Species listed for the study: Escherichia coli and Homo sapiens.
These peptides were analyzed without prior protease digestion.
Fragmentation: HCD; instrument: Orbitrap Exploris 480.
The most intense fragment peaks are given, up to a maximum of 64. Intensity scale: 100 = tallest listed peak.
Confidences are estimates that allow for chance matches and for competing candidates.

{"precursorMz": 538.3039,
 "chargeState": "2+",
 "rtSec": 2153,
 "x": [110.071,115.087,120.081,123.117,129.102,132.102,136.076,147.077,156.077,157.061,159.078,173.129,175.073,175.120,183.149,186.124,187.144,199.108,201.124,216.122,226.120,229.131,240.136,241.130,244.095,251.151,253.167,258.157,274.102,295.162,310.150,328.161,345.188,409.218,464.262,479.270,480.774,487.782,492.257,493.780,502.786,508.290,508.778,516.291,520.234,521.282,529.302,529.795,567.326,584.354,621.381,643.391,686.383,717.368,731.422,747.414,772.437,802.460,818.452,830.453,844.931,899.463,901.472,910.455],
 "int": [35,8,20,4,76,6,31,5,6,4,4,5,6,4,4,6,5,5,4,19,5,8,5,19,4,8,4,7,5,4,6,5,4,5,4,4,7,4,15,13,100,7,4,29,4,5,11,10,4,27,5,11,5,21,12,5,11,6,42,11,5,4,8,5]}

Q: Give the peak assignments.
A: 120.081 [imm. F]; 229.131 [y2-NH3]; 241.130 [b2-NH3]; 258.157 [b2]; 295.162 [b5^2+]; 328.161 [b3-NH3]; 345.188 [b3]; 464.262 [a4]; 479.270 [y8-NH3^2+]; 487.782 [y8^2+]; 492.257 [b4]; 493.780 [b8^2+]; 529.302 [prec-H2O^2+]; 529.795 [prec-NH3^2+]; 567.326 [y5-NH3]; 584.354 [y5]; 717.368 [b6]; 731.422 [y6]; 802.460 [a7]; 818.452 [y7]; 830.453 [b7]

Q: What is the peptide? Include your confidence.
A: {"TRSFPQLRA": "99%"}

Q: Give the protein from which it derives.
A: Annexin A7 (ANXA7, P20073, Homo sapiens), residues 370 to 378.

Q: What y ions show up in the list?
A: y5, y6, y7 and y8.